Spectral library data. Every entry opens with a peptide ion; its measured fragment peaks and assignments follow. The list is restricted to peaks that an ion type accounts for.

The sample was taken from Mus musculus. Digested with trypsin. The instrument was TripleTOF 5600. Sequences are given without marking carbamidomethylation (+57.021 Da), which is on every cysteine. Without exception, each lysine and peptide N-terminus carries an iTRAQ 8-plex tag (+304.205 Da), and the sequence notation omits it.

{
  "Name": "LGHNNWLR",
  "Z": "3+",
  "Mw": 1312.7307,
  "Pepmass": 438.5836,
  "data": [[110.07,100,"imm(H)"],[112.09,5,"imm(R-NH3)"],[159.09,20,"imm(W)"],[175.12,29,"y1"],[271.18,5,"y2-NH3"],[305.21,37,"cleaved tag"],[363.72,4,"b4++"],[390.30,7,"a1"],[415.17,6,"int(NNW)"],[418.29,26,"b1"],[474.29,5,"y3"],[475.31,47,"b2"],[571.29,3,"y4-NH3"],[584.38,10,"a3"],[588.33,15,"y4"],[685.35,6,"y5-NH3"],[702.36,25,"y5"],[822.40,3,"y6-NH3"],[840.45,4,"b5"],[896.45,3,"y7"]]
}
Probability correct: 99%

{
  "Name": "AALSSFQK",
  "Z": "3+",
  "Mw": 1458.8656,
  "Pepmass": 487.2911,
  "data": [[101.07,5,"imm(Q)"],[348.26,8,"a1"],[376.25,81,"b1"],[419.28,16,"a2"],[447.29,100,"b2"],[451.32,43,"y1"],[532.37,10,"a3"],[560.37,34,"b3"],[562.35,19,"y2-NH3"],[579.37,11,"y2"],[629.39,19,"b4-H2O"],[647.41,8,"b4"],[716.42,19,"b5-H2O"],[726.43,5,"y3"],[734.44,14,"b5"],[813.47,7,"y4"]]
}
Probability correct: 99%